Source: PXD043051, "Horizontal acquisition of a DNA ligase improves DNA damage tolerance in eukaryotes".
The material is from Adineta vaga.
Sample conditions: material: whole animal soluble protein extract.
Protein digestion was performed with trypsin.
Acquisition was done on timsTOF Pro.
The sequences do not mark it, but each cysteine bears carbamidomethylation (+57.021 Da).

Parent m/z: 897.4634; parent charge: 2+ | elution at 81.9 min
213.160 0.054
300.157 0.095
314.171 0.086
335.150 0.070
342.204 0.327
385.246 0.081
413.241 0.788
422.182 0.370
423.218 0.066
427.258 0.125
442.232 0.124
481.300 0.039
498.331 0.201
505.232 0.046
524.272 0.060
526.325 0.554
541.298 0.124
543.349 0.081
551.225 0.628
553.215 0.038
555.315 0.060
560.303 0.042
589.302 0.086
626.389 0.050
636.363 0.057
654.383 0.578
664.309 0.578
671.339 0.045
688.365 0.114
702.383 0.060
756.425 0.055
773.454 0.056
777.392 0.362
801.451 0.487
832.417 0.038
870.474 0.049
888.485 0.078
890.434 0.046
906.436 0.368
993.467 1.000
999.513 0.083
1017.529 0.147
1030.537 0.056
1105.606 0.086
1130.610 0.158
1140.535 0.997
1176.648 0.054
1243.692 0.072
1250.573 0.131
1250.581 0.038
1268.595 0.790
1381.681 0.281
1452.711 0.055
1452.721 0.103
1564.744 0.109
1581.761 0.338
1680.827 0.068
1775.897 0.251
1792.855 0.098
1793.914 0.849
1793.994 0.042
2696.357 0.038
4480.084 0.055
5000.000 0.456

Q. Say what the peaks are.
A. 213.160 = b2, 300.157 = int VEA, 314.171 = int EAL, 335.150 = y2, 342.204 = b3, 385.246 = a4, 413.241 = b4, 422.182 = y3, 442.232 = int EALQ, 498.331 = a5, 526.325 = b5, 551.225 = y4, 626.389 = a6, 654.383 = b6, 664.309 = y5, 773.454 = a7, 777.392 = y6, 801.451 = b7, 870.474 = b8-H2O, 888.485 = b8, 906.436 = y7, 993.467 = y8, 999.513 = b9-H2O, 1017.529 = b9, 1130.610 = b10, 1140.535 = y9, 1243.692 = b11, 1250.581 = y10-H2O, 1268.595 = y10, 1381.681 = y11, 1452.711 = y12, 1564.744 = y13-NH3, 1581.761 = y13, 1680.827 = y14, 1793.914 = p

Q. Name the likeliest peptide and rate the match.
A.
#1 IVEALQFSELLESCR, 99%

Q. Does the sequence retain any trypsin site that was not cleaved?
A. No, none.

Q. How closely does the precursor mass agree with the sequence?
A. With a calculated m/z of 897.4587, the error comes to +5.2 ppm.